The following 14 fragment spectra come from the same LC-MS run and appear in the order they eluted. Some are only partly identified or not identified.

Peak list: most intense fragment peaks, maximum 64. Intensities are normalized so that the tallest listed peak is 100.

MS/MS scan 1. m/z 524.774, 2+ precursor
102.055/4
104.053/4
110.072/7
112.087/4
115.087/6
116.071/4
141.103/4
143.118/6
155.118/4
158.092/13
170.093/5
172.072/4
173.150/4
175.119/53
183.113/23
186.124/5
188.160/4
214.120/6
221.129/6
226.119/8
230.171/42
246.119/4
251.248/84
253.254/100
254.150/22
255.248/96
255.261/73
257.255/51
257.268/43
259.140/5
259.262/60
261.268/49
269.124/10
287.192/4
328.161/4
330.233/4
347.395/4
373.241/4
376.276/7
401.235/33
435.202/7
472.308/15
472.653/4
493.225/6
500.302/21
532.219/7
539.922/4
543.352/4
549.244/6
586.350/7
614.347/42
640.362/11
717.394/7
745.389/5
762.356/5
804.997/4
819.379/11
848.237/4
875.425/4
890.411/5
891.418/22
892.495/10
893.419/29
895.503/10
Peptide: [TMT6plex]-GNVNMER, firm
Theoretical neutral mass: 1047.5334 Da
Share of listed intensity explained: 25%
Assignments:
- y1 +R, 175.12
- y3 +ME, 435.20
- y4 +N, 549.24
- y6 +NV, 762.36
- b1 +[TMT6plex]-G, 287.19
- b2 +N, 401.24
- b3 +V, 500.30
- b4 +N, 614.35
- b5 +M, 745.39
- y1-NH3, 158.09
- y4-NH3, 532.22
- a2, 373.24
- a3, 472.31
- a4, 586.35
- a5, 717.39
- imm(E), 102.06
- imm(M), 104.05
- imm(R-NH3), 112.09
- intact tag, 230.17

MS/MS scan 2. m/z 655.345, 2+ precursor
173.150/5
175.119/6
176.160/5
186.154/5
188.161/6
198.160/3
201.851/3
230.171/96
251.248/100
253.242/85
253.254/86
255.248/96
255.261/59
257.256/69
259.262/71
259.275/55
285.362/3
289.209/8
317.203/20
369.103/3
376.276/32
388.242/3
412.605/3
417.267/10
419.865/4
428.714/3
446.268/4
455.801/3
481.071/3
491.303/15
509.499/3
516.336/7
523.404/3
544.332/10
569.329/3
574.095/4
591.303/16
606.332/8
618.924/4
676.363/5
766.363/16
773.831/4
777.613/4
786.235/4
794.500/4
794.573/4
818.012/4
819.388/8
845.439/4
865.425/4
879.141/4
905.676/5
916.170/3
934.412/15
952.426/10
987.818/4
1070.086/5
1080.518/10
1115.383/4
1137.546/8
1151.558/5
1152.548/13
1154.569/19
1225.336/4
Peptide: [TMT6plex]-SQVC[Carbamidomethyl]DDK[TMT6plex], good
Theoretical neutral mass: 1308.6749 Da
Share of listed intensity explained: 23%
Assignments:
- y1 +K[TMT6plex], 376.28
- y2 +D, 491.30
- y3 +D, 606.33
- y4 +C[Carbamidomethyl], 766.36
- y5 +V, 865.43
- b1 +[TMT6plex]-S, 317.20
- b3 +QV, 544.33
- b5 +C[Carbamidomethyl]D, 819.39
- b6 +D, 934.41
- a1, 289.21
- a2, 417.27
- a3, 516.34
- intact tag, 230.17

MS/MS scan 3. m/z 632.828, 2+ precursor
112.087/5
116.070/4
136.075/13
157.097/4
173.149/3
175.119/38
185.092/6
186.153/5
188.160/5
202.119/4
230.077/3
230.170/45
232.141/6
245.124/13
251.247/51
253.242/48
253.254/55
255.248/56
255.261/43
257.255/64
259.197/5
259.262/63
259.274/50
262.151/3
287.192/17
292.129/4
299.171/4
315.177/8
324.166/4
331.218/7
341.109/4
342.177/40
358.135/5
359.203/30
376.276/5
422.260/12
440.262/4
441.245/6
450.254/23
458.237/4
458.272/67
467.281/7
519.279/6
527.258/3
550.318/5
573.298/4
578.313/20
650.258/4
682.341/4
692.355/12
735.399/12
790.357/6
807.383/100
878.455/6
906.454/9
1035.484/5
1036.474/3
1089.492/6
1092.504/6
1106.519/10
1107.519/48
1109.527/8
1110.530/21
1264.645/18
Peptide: [TMT6plex]-GYQNDVPSR, firm
Theoretical neutral mass: 1263.6411 Da
Share of listed intensity explained: 44%
Assignments:
- y1 +R, 175.12
- y2 +S, 262.15
- y3 +P, 359.20
- y4 +V, 458.27
- y5 +D, 573.30
- b1 +[TMT6plex]-G, 287.19
- b2 +Y, 450.25
- b3 +Q, 578.31
- b4 +N, 692.36
- b5 +D, 807.38
- b6 +V, 906.45
- y2-NH3, 245.12
- y3-NH3, 342.18
- y4-H2O, 440.26
- y4-NH3, 441.25
- b5-NH3, 790.36
- a1, 259.20
- a2, 422.26
- a3, 550.32
- a6, 878.46
- prec, 1264.65
- internal QND, 358.14
- imm(R-NH3), 112.09
- imm(Y), 136.08
- intact tag, 230.17

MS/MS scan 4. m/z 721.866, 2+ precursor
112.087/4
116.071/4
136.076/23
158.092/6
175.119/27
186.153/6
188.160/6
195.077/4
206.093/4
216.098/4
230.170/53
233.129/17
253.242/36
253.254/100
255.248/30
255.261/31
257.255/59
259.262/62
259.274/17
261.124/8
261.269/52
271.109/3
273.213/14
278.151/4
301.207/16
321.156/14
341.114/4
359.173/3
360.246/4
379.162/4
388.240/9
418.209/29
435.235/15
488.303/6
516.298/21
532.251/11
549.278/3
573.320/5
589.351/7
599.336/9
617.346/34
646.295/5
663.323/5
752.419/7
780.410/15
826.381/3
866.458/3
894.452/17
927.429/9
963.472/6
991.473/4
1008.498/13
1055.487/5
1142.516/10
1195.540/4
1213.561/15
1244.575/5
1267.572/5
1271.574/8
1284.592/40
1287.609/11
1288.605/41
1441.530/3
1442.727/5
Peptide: [TMT6plex]-ASQTYNNPYR, firm
Theoretical neutral mass: 1441.7153 Da
Share of listed intensity explained: 41%
Assignments:
- y1 +R, 175.12
- y3 +PY, 435.24
- y4 +N, 549.28
- y5 +N, 663.32
- y6 +Y, 826.38
- y7 +T, 927.43
- y8 +Q, 1055.49
- y9 +S, 1142.52
- b1 +[TMT6plex]-A, 301.21
- b2 +S, 388.24
- b3 +Q, 516.30
- b4 +T, 617.35
- b5 +Y, 780.41
- b6 +N, 894.45
- b7 +N, 1008.50
- y1-NH3, 158.09
- y2-NH3, 321.16
- y3-NH3, 418.21
- y4-NH3, 532.25
- y5-NH3, 646.30
- b4-H2O, 599.34
- b7-NH3, 991.47
- a1, 273.21
- a2, 360.25
- a3, 488.30
- a4, 589.35
- a5, 752.42
- a6, 866.46
- prec, 1442.73
- internal TYN, 379.16
- imm(R-NH3), 112.09
- imm(Y), 136.08
- intact tag, 230.17

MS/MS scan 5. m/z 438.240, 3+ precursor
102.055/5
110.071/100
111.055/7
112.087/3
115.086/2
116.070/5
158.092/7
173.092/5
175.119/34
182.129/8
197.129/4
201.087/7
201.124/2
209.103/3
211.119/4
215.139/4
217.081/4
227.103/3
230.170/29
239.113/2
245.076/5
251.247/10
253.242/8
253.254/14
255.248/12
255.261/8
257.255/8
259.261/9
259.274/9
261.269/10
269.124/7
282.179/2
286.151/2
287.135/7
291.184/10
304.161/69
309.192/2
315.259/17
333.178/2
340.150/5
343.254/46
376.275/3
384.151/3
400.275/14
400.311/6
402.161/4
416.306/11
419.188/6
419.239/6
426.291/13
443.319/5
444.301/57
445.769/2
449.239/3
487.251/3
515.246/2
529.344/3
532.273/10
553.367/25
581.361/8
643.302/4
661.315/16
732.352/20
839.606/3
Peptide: [TMT6plex]-LTHAELDER, firm
Theoretical neutral mass: 1311.6986 Da
Share of listed intensity explained: 74%
Assignments:
- y1 +R, 175.12
- y2 +E, 304.16
- y3 +D, 419.19
- y4 +L, 532.27
- y5 +E, 661.32
- y6 +A, 732.35
- b1 +[TMT6plex]-L, 343.25
- b2 +T, 444.30
- b3 +H, 581.36
- b3 2+, 291.18
- y1-NH3, 158.09
- y2-H2O, 286.15
- y2-NH3, 287.14
- y3-NH3, 402.16
- y4-NH3, 515.25
- y5-H2O, 643.30
- b2-H2O, 426.29
- b3-H2O 2+, 282.18
- a1, 315.26
- a2, 416.31
- a3, 553.37
- internal AE-CO, 173.09
- internal AE, 201.09
- internal HA, 209.10
- internal TH-CO, 211.12
- internal DE-CO, 217.08
- internal TH, 239.11
- internal DE, 245.08
- imm(E), 102.06
- imm(H), 110.07
- imm(R-NH3), 112.09
- intact tag, 230.17

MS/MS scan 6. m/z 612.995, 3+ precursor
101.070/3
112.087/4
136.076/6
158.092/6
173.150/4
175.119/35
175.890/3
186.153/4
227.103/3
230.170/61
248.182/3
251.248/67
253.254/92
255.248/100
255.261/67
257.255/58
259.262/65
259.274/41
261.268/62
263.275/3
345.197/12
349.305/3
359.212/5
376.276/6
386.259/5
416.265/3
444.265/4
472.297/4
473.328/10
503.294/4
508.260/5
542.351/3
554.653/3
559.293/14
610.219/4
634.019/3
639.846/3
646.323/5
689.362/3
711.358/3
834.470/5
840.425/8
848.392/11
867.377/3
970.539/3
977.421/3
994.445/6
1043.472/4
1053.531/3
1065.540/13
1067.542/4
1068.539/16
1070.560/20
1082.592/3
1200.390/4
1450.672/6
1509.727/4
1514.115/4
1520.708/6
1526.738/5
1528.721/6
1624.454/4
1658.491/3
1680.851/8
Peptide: [TMT6plex]-DVDSSDEK[TMT6plex]SLQR, good
Theoretical neutral mass: 1835.9631 Da
Share of listed intensity explained: 18%
Assignments:
- y1 +R, 175.12
- y3 +LQ, 416.27
- y4 +S, 503.29
- y9 2+, 639.85
- b1 +[TMT6plex]-D, 345.20
- b2 +V, 444.27
- b3 +D, 559.29
- b4 +S, 646.32
- b6 +SD, 848.39
- b7 +E, 977.42
- b9 2+ +K[TMT6plex]S, 711.36
- y1-NH3, 158.09
- imm(Q), 101.07
- imm(R-NH3), 112.09
- intact tag, 230.17

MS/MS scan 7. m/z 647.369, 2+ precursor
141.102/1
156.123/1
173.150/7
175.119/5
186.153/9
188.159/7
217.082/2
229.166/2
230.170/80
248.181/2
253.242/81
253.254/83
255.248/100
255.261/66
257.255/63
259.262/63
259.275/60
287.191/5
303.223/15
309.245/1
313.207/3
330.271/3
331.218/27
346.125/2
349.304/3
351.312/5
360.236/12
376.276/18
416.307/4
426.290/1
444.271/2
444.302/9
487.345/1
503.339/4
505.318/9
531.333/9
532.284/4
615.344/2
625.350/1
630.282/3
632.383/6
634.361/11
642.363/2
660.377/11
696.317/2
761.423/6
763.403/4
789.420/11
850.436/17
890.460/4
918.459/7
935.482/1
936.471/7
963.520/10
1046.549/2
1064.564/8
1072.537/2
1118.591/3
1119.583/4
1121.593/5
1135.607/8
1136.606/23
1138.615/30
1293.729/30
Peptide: [TMT6plex]-TVTEEEK[TMT6plex], fair
Assignments:
- y1 +K[TMT6plex], 376.28
- y2 +E, 505.32
- y3 +E, 634.36
- y4 +E, 763.40
- y6 +VT, 963.52
- b1 +[TMT6plex]-T, 331.22
- b3 +VT, 531.33
- b4 +E, 660.38
- b5 +E, 789.42
- b6 +E, 918.46
- b4-H2O, 642.36
- a1, 303.22
- a3, 503.34
- a4, 632.38
- a5, 761.42
- prec, 1293.73
- intact tag, 230.17

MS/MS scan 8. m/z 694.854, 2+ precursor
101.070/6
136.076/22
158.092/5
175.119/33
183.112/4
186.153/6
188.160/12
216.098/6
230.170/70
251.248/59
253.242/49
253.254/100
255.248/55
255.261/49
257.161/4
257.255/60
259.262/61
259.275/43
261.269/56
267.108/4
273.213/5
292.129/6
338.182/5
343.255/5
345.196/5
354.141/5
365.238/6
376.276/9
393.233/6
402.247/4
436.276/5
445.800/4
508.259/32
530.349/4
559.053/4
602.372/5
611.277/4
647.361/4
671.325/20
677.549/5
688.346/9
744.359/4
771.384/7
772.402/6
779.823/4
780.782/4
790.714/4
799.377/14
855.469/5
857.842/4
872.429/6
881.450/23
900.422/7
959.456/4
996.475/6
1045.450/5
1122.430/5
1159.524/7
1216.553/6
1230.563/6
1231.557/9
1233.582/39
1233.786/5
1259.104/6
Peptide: [TMT6plex]-YDYQTSQVR, good
Theoretical neutral mass: 1387.6935 Da
Share of listed intensity explained: 26%
Assignments:
- y1 +R, 175.12
- y3 +QV, 402.25
- y7, 881.45
- y8 +D, 996.48
- b1 +[TMT6plex]-Y, 393.23
- b2 +D, 508.26
- b3 +Y, 671.33
- b4 +Q, 799.38
- b5 +T, 900.42
- y1-NH3, 158.09
- y2-NH3, 257.16
- a1, 365.24
- a4, 771.38
- a5, 872.43
- imm(Q), 101.07
- imm(Y), 136.08
- intact tag, 230.17

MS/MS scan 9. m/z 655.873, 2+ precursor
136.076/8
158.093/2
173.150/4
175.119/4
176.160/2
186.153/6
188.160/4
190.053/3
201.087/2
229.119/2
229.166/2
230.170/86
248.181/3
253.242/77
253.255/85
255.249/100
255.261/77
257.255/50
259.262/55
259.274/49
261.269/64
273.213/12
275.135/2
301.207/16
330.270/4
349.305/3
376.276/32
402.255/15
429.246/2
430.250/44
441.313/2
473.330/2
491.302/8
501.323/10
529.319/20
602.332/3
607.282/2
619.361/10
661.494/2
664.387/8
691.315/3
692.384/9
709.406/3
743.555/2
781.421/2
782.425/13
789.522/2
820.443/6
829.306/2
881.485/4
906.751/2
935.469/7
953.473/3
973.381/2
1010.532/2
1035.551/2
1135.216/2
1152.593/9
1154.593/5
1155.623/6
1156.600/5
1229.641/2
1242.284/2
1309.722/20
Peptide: [TMT6plex]-AEVYQDK[TMT6plex], firm
Theoretical neutral mass: 1309.7284 Da
Share of listed intensity explained: 31%
Assignments:
- y1 +K[TMT6plex], 376.28
- y2 +D, 491.30
- y3 +Q, 619.36
- y4 +Y, 782.43
- y5 +V, 881.49
- y6 +E, 1010.53
- b1 +[TMT6plex]-A, 301.21
- b2 +E, 430.25
- b3 +V, 529.32
- b4 +Y, 692.38
- b5 +Q, 820.44
- b6 +D, 935.47
- y3-NH3, 602.33
- a1, 273.21
- a2, 402.26
- a3, 501.32
- a4, 664.39
- imm(Y), 136.08
- intact tag, 230.17

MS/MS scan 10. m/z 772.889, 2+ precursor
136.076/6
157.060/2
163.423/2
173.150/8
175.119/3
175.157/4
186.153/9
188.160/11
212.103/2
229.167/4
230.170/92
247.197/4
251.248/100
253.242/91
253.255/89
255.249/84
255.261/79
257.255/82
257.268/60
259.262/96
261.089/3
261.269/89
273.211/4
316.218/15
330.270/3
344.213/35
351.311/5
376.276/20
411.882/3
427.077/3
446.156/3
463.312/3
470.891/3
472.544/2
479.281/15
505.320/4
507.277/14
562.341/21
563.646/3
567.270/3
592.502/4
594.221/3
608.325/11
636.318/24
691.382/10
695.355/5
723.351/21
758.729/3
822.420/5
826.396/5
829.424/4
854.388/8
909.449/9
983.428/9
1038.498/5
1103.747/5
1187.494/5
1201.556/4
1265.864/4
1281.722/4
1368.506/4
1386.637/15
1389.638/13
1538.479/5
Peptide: [TMT6plex]-NYESMEGEK[TMT6plex], firm
Theoretical neutral mass: 1543.7594 Da
Share of listed intensity explained: 27%
Assignments:
- y1 +K[TMT6plex], 376.28
- y2 +E, 505.32
- y3 +G, 562.34
- y4 +E, 691.38
- y5 +M, 822.42
- y6 +S, 909.45
- y7 +E, 1038.50
- y8 +Y, 1201.56
- b1 +[TMT6plex]-N, 344.21
- b2 +Y, 507.28
- b3 +E, 636.32
- b4 +S, 723.35
- b5 +M, 854.39
- b6 +E, 983.43
- a1, 316.22
- a2, 479.28
- a3, 608.33
- a4, 695.36
- a5, 826.40
- imm(Y), 136.08
- intact tag, 230.17

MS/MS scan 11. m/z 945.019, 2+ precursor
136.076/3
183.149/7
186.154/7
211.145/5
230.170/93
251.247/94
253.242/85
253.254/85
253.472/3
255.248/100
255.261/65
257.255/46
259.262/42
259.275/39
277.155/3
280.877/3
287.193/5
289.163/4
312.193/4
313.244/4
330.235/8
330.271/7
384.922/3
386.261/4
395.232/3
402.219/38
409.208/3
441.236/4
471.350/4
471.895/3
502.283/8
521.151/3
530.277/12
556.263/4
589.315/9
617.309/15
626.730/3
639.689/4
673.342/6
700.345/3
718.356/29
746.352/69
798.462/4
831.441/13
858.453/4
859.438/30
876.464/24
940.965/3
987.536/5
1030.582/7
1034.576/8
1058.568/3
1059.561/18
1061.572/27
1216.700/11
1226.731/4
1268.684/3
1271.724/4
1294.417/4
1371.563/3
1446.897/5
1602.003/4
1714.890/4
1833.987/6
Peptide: [TMT6plex]-GDQSEIK[TMT6plex]PLTEDV, firm
Theoretical neutral mass: 1888.0195 Da
Share of listed intensity explained: 30%
Assignments:
- y6, 673.34
- b1 +[TMT6plex]-G, 287.19
- b2 +D, 402.22
- b3 +Q, 530.28
- b4 +S, 617.31
- b5 +E, 746.35
- b6 +I, 859.44
- b7 +K[TMT6plex], 1216.70
- a3, 502.28
- a4, 589.32
- a5, 718.36
- a6, 831.44
- intact tag, 230.17

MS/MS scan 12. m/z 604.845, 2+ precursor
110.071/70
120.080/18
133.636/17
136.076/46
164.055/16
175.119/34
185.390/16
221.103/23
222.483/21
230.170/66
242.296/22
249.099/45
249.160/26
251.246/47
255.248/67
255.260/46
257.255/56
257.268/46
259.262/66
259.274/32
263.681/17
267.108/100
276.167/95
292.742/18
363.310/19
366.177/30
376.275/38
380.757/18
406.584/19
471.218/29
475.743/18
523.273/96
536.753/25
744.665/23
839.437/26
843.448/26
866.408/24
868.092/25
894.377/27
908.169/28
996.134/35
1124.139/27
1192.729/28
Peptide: unassigned

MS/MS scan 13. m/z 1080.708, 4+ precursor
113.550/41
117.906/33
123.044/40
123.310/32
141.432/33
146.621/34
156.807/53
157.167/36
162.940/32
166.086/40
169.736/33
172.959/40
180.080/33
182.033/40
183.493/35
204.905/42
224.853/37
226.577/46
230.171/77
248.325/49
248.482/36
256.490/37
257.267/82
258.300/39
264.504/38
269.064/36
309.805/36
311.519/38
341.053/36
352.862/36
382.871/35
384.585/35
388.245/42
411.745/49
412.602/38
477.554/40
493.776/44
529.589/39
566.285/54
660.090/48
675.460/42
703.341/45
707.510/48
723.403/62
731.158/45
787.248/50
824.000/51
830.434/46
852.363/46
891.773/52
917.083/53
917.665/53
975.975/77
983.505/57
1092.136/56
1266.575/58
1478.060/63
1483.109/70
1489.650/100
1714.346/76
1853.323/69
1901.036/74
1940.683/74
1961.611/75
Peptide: no peptide assigned

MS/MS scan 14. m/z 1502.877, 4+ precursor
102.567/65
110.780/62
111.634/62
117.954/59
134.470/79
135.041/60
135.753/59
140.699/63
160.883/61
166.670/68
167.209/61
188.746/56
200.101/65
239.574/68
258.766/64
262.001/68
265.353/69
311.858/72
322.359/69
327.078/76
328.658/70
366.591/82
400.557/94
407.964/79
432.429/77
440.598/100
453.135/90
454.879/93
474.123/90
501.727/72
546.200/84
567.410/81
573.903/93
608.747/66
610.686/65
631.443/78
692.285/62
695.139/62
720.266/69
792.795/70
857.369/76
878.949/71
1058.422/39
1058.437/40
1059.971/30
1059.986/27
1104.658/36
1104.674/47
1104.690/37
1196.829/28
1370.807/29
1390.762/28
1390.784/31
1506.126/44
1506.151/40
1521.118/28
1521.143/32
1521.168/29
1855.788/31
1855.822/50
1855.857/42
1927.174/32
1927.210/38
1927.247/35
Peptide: unassigned

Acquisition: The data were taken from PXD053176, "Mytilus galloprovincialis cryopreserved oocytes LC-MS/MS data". Organism of origin: Mytilus galloprovincialis. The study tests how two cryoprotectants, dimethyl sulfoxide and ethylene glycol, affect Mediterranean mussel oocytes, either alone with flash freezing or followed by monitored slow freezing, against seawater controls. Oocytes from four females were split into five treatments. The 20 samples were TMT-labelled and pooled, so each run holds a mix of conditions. Protein extraction, acetone precipitation, TCEP reduction, iodoacetamide alkylation, trypsin digestion, TMT10plex labelling, multiplexing and pre-fractionation into 8 fractions; LC-ESI-MS/MS on an LTQ Orbitrap Elite. Digestion protease: trypsin. The measurements were made on LTQ Orbitrap Elite.